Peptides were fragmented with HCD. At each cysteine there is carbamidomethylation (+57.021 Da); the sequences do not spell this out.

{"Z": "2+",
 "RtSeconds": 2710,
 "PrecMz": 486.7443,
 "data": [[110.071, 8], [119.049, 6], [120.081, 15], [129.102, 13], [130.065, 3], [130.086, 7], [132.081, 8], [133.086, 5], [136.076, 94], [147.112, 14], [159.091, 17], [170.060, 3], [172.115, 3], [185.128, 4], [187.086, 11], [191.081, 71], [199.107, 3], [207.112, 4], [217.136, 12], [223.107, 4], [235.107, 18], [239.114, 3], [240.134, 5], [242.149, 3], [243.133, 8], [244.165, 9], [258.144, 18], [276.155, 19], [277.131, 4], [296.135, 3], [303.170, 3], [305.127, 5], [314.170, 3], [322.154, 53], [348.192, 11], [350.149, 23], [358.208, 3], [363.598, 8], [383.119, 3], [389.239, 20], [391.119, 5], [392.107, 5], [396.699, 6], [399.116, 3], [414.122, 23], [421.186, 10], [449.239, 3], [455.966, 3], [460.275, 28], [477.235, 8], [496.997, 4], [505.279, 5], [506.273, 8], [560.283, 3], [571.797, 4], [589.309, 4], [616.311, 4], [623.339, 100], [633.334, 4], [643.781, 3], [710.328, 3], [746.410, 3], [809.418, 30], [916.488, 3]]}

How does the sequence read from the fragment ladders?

Neutral precursor mass: 971.474 Da, from m/z 486.7443 at charge 2+.

y ladder (C-terminus first), start = water + proton (19.018):
y1 147.112: +128.094 = K
y2 276.155: +129.043 = E
y3 389.239: +113.084 = L/I
y4 460.275: +71.036 = A
y5 623.339: +163.064 = Y
y6 809.418: +186.079 = W
Final y -> MH+: 163.06 = Y

The spectrum matches YWYALEK, whose calculated mass is 971.475 Da. The masses do not tell L from I, so that choice is not read from the ladders.

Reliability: 99%
Annotated peaks: y1-H2O at 129.102, y1-NH3 at 130.086, Imm-Y at 136.076, y1 at 147.112, Imm-W at 159.091, internal AL at 185.128, internal YA-CO at 207.112, internal YA at 235.107, internal LE at 243.133, y2-H2O at 258.144, y2 at 276.155, y5-H2O++ at 303.170, internal ALE at 314.170, a2 at 322.154, internal YAL at 348.192, b2 at 350.149, y3 at 389.239, y6-NH3++ at 396.699, internal WYA at 421.186, y4 at 460.275, internal YALE at 477.235, y5 at 623.339, y6 at 809.418